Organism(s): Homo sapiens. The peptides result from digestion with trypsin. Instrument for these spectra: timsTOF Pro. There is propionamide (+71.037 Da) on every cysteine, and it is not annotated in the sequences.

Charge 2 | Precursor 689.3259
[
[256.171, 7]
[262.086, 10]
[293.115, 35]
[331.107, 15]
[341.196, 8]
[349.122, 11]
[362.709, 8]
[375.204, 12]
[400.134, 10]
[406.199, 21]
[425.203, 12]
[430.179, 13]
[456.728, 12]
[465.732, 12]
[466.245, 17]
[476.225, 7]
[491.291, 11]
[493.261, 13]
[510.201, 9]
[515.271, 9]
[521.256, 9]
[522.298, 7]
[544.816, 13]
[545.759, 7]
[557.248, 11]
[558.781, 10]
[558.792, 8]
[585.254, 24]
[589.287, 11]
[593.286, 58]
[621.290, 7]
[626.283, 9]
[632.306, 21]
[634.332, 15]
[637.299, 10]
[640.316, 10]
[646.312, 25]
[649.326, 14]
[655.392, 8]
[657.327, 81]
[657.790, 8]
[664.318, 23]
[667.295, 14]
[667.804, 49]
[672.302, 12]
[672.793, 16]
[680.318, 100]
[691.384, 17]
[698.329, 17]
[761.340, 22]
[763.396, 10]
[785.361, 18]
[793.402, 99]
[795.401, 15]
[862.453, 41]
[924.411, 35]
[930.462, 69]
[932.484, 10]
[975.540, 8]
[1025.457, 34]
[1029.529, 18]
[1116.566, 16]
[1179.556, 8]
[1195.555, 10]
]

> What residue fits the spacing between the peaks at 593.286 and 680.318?
The residue mass of serine (S) is 87.032, which matches the gap of 87.032.

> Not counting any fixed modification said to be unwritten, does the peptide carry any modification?
Yep: oxidation on M2.

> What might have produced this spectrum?
NM[+15.9949]SVHLSPCFR (near certain, 99%)

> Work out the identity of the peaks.
y4 593.286; y5 680.318; y6 793.402; y7 930.462; y7(2+) 465.732; y8 1029.529; y8(2+) 515.271; y9 1116.566; y9(2+) 558.781; y10(2+) 632.306; b2 262.086; b6 698.329; b7 785.361; y7-18(2+) 456.728; b3-18 331.107; b4-18 430.179; b6-64 634.332; precursor-64(2+) 657.327

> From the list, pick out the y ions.
y4, y5, y6, y7, y8, y9 and y10.

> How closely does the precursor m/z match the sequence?
+3.1 ppm, based on a calculated m/z of 689.3237.